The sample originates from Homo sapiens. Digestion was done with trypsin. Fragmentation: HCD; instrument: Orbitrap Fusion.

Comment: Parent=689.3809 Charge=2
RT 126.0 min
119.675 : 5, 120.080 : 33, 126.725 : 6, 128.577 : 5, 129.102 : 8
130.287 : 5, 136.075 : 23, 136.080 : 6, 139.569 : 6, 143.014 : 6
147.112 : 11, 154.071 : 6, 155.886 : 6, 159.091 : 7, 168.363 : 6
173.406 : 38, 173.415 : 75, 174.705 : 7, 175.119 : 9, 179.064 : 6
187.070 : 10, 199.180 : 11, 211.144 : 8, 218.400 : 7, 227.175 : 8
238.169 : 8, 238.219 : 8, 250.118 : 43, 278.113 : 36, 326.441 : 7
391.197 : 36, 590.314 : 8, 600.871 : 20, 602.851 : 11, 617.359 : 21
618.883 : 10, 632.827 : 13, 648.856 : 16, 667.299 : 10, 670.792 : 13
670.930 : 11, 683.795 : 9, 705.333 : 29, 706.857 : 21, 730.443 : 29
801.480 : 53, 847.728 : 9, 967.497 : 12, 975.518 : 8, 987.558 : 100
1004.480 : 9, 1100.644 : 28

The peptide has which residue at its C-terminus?
R = arginine.

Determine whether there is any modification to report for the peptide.
No, nothing to report.

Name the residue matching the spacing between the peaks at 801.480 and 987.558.
The residue matching the gap of 186.078 is tryptophan (W), residue mass 186.079.

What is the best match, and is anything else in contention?
NYIWALSEILR
Certainty: 0.99
Runners-up: none

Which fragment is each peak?
y8 at 987.558; y7 at 801.480; a2 at 250.118; b3 at 391.197; b2 at 278.113; y6 at 730.443; y9 at 1100.644; immonium Y at 136.075; y5 at 617.359; int(IL-CO) at 199.180; y1 at 175.119; int(IL) at 227.175; immonium W at 159.091

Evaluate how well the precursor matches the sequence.
We calculate m/z 689.3799, so the error is +1.5 ppm.

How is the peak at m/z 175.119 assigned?
m/z 175.119 is due to y1, that is, the last residue (R), charge 1+.

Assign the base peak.
m/z 987.558 is labelled y8, which refers to the last 8 residues (WALSEILR), charge 1+.

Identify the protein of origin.
Neurogenic differentiation factor 6 (NEUROD6, Q96NK8), residues 141 to 151; number of other genes with the same peptide: 2.